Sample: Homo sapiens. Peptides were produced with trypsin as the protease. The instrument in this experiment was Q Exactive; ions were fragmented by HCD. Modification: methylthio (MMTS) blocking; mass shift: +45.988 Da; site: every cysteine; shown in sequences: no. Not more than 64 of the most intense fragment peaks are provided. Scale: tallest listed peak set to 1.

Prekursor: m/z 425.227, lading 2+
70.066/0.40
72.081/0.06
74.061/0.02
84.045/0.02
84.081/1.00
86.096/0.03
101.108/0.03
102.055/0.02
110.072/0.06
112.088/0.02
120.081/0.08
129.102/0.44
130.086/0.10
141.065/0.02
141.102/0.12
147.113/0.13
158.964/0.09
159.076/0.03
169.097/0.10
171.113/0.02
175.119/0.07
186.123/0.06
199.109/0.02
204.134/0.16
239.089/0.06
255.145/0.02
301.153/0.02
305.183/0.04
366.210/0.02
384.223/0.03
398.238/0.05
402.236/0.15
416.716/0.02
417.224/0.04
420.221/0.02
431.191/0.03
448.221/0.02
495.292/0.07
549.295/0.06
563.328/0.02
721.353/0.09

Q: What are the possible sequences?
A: KGDFPTGK (99%)

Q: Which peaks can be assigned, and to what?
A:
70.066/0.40 [imm P]
72.081/0.06 [?]
74.061/0.02 [imm T]
84.045/0.02 [?]
84.081/1.00 [imm K-NH3]
86.096/0.03 [?]
101.108/0.03 [a1]
102.055/0.02 [?]
110.072/0.06 [?]
112.088/0.02 [?]
120.081/0.08 [imm F]
129.102/0.44 [y1-H2O]
130.086/0.10 [y1-NH3]
141.065/0.02 [?]
141.102/0.12 [?]
147.113/0.13 [y1]
158.964/0.09 [?]
159.076/0.03 [?]
169.097/0.10 [b2-NH3]
171.113/0.02 [?]
175.119/0.07 [?]
186.123/0.06 [b2]
199.109/0.02 [?]
204.134/0.16 [y2]
239.089/0.06 [?]
255.145/0.02 [?]
301.153/0.02 [b3]
305.183/0.04 [y3]
366.210/0.02 [?]
384.223/0.03 [y4-H2O]
398.238/0.05 [?]
402.236/0.15 [y4]
416.716/0.02 [precursor-NH3++]
417.224/0.04 [?]
420.221/0.02 [a4]
431.191/0.03 [b4-NH3]
448.221/0.02 [b4]
495.292/0.07 [?]
549.295/0.06 [y5]
563.328/0.02 [?]
721.353/0.09 [y7]